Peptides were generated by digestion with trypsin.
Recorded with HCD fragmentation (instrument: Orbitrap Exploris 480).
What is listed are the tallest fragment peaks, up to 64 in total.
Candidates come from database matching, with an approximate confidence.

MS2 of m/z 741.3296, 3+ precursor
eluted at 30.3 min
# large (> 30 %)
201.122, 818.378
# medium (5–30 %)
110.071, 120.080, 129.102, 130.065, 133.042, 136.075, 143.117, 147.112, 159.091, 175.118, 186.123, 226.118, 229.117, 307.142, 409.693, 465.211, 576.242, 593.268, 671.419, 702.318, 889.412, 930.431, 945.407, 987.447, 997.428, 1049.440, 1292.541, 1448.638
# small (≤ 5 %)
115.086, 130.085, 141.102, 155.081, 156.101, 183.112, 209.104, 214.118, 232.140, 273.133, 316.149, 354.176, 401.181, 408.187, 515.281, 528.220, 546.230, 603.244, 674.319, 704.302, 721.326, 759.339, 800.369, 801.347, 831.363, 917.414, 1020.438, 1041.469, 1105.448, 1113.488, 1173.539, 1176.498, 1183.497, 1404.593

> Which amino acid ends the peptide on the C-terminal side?
K, lysine.

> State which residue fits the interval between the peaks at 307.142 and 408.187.
The distance between the peaks is 101.045, which fits the residue mass of threonine (T), 101.048.

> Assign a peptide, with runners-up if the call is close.
DISGYTHGVGWC(cam)APQQGTC(cam)K
Chance of being right: 99%

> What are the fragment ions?
110.071: immonium H | 129.102: y(1)-H2O | 130.085: y(1)-NH3 | 133.042: immonium C(cam) | 136.075: immonium Y | 147.112: y(1) | 159.091: immonium W | 201.122: a(2) | 214.118: internal GVG | 226.118: internal PQ | 229.117: b(2) | 307.142: y(2) | 316.149: b(3) | 354.176: internal PQQ | 401.181: y(7)-NH3²⁺ | 408.187: y(3) | 409.693: y(7)²⁺ | 465.211: y(4) | 576.242: y(5)-NH3 | 593.268: y(5) | 704.302: y(6)-NH3 | 721.326: y(6) | 800.369: y(7)-H2O | 801.347: y(7)-NH3 | 818.378: y(7) | 831.363: b(8) | 889.412: y(8) | 930.431: b(9) | 945.407: y(17)-NH3²⁺ | 987.447: b(10) | 997.428: y(18)²⁺ | 1049.440: y(9) | 1292.541: y(11) | 1404.593: b(13) | 1448.638: y(13)

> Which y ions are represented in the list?
y1, y2, y3, y4, y5, y6, y7, y8, y9, y11, y13 and y18.

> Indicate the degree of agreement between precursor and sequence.
That is an error of -0.5 ppm, since the calculated m/z is 741.3300.